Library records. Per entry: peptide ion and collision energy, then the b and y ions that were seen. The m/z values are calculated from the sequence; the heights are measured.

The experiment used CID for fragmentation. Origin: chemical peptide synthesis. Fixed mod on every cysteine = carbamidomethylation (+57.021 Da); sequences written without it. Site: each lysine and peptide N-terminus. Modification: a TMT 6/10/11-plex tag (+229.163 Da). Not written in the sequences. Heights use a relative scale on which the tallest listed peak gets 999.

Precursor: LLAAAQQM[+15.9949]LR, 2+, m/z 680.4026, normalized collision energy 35
288.203 = 100 [y2]
343.254 = 999 [b1]
346.181 = 20 [y5++]
381.700 = 20 [y6++]
417.219 = 30 [y7++]
435.238 = 40 [y3]
452.737 = 20 [y8++]
456.338 = 939 [b2]
509.279 = 50 [y9++]
527.375 = 859 [b3]
563.297 = 220 [y4]
598.413 = 709 [b4]
669.450 = 609 [b5]
691.356 = 140 [y5]
762.393 = 430 [y6]
797.508 = 519 [b6]
833.430 = 579 [y7]
904.467 = 739 [y8]
925.567 = 340 [b7]
1017.551 = 789 [y9]
1072.602 = 150 [b8]
1185.686 = 190 [b9]

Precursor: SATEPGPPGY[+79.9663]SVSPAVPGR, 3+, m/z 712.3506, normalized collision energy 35
298.679 = 45 [y6++]
329.193 = 976 [y3]
342.195 = 45 [y7++]
388.239 = 23 [b2]
428.262 = 68 [y4]
435.246 = 23 [y9++]
489.287 = 45 [b3]
499.299 = 23 [y5]
556.760 = 23 [y10++]
585.271 = 45 [y11++]
596.352 = 363 [y6]
618.330 = 999 [b4]
682.324 = 409 [y13++]
683.383 = 500 [y7]
759.361 = 999 [y15++]
772.404 = 204 [b6]
782.452 = 23 [y8]
823.882 = 45 [y16++]
869.484 = 159 [y9]
1266.588 = 68 [y12]
1452.661 = 114 [b12]
1539.693 = 136 [b13]

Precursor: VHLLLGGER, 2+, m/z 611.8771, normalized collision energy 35
175.119 = 30 [y1]
329.239 = 250 [b1]
346.736 = 50 [b4++]
361.183 = 40 [y3]
403.279 = 20 [b5++]
418.204 = 140 [y4]
431.789 = 50 [b6++]
447.761 = 80 [y8++]
460.300 = 60 [b7++]
466.298 = 210 [b2]
524.821 = 70 [b8++]
531.289 = 120 [y5]
579.382 = 999 [b3]
644.373 = 210 [y6]
692.466 = 230 [b4]
757.457 = 190 [y7]
805.550 = 180 [b5]
862.571 = 50 [b6]
894.516 = 729 [y8]
919.593 = 30 [b7]
1048.635 = 170 [b8]

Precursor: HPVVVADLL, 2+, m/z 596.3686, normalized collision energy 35
245.186 = 10 [y2]
331.713 = 20 [b4++]
367.229 = 30 [b1]
381.247 = 50 [b5++]
416.766 = 50 [b6++]
431.250 = 10 [y4]
474.279 = 999 [b7++]
530.821 = 559 [b8++]
563.350 = 30 [b3]
629.387 = 20 [y6]
662.419 = 50 [b4]
761.487 = 60 [b5]
825.508 = 20 [y8]
832.524 = 30 [b6]
947.551 = 50 [b7]

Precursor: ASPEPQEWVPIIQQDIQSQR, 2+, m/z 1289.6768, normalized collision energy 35
388.239 = 40 [b2]
518.268 = 20 [y4]
614.335 = 200 [b4]
631.352 = 190 [y5]
746.379 = 30 [y6]
839.446 = 50 [b6]
874.438 = 40 [y7]
968.489 = 180 [b7]
983.013 = 20 [y16++]
1002.496 = 110 [y8]
1115.580 = 130 [y9]
1139.577 = 20 [y19++]
1154.568 = 280 [b8]
1228.664 = 30 [y10]
1253.636 = 480 [b9]
1325.717 = 999 [y11]
1350.689 = 10 [b10]
1424.786 = 160 [y12]
1463.773 = 60 [b11]
1576.857 = 70 [b12]
1610.865 = 140 [y13]
1704.916 = 20 [b13]
1739.907 = 40 [y14]
1832.974 = 10 [b14]
1948.001 = 80 [b15]
1965.019 = 200 [y16]

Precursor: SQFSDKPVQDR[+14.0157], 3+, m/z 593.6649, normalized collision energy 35
189.135 = 110 [y1]
317.202 = 20 [b1]
432.220 = 10 [y3]
445.261 = 40 [b2]
493.303 = 999 [y6++]
531.289 = 10 [y4]
550.817 = 20 [y7++]
576.327 = 230 [b6++]
624.853 = 10 [b7++]
628.341 = 100 [y5]
667.867 = 50 [y9++]
674.387 = 90 [b8++]
679.361 = 10 [b4]
731.896 = 30 [y10++]
738.417 = 90 [b9++]
794.388 = 609 [b5]
795.930 = 799 [b10++]
985.599 = 20 [y6]

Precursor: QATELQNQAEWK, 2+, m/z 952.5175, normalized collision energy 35
358.229 = 280 [b1]
376.276 = 400 [y1]
429.266 = 230 [b2]
502.772 = 50 [y6++]
530.314 = 220 [b3]
562.355 = 999 [y2]
623.343 = 10 [y8++]
659.356 = 789 [b4]
691.398 = 380 [y3]
762.435 = 490 [y4]
772.440 = 549 [b5]
773.907 = 100 [y11++]
890.493 = 230 [y5]
900.499 = 579 [b6]
1004.536 = 589 [y6]
1014.542 = 300 [b7]
1132.595 = 450 [y7]
1142.600 = 380 [b8]
1213.637 = 310 [b9]
1245.679 = 639 [y8]
1342.680 = 849 [b10]
1374.721 = 260 [y9]
1475.769 = 340 [y10]
1528.759 = 340 [b11]
1546.806 = 569 [y11]

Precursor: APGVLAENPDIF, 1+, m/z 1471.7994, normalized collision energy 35
455.282 = 50 [b3]
491.250 = 30 [y4]
554.350 = 190 [b4]
605.293 = 10 [y5]
667.434 = 290 [b5]
738.471 = 220 [b6]
867.514 = 460 [b7]
918.457 = 30 [y8]
981.557 = 949 [b8]
1078.609 = 80 [b9]
1171.599 = 549 [y11]
1193.636 = 999 [b10]
1306.720 = 559 [b11]

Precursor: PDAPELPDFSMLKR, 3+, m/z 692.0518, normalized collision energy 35
432.270 = 10 [y5++]
442.250 = 559 [b2]
505.805 = 889 [y6++]
513.287 = 140 [b3]
532.377 = 20 [y2]
563.318 = 30 [y7++]
610.340 = 20 [b4]
611.844 = 180 [y8++]
645.461 = 30 [y3]
668.386 = 380 [y9++]
732.908 = 20 [y10++]
739.382 = 240 [b5]
776.501 = 20 [y4]
781.434 = 320 [y11++]
816.953 = 999 [y12++]
852.466 = 230 [b6]
863.533 = 40 [y5]
874.466 = 40 [y13++]
949.519 = 40 [b7]
950.518 = 200 [b13++]
1010.602 = 60 [y6]
1064.546 = 350 [b8]
1125.629 = 10 [y7]
1222.682 = 110 [y8]
1561.861 = 10 [y11]

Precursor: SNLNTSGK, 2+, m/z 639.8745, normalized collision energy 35
317.202 = 180 [b1]
376.276 = 200 [y1]
424.756 = 40 [y6++]
431.245 = 320 [b2]
433.297 = 649 [y2]
481.777 = 70 [y7++]
520.329 = 899 [y3]
544.329 = 500 [b3]
621.377 = 999 [y4]
658.372 = 360 [b4]
735.420 = 639 [y5]
759.420 = 210 [b5]
846.452 = 160 [b6]
848.504 = 310 [y6]
903.473 = 120 [b7]
962.547 = 330 [y7]

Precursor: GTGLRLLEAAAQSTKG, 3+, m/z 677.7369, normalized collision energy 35
287.192 = 44 [b1]
357.727 = 133 [b5++]
388.239 = 44 [b2]
410.740 = 22 [y6++]
414.269 = 178 [b6++]
433.297 = 289 [y2]
445.261 = 67 [b3]
446.258 = 22 [y7++]
470.811 = 155 [b7++]
481.777 = 44 [y8++]
534.345 = 399 [y3]
535.332 = 976 [b8++]
546.298 = 111 [y9++]
558.345 = 178 [b4]
570.851 = 355 [b9++]
602.840 = 222 [y10++]
606.369 = 910 [b10++]
621.377 = 999 [y4]
641.888 = 799 [b11++]
659.382 = 355 [y11++]
705.917 = 799 [b12++]
714.446 = 89 [b5]
737.433 = 22 [y12++]
749.435 = 621 [y5]
793.975 = 44 [y13++]
799.957 = 111 [b14++]
820.473 = 355 [y6]
822.486 = 178 [y14++]
827.530 = 44 [b6]
873.010 = 200 [y15++]
891.510 = 355 [y7]
940.614 = 155 [b7]
962.547 = 355 [y8]
1069.657 = 89 [b8]
1091.589 = 67 [y9]
1140.694 = 67 [b9]
1211.731 = 67 [b10]
1282.768 = 89 [b11]
1317.758 = 22 [y11]
1410.827 = 44 [b12]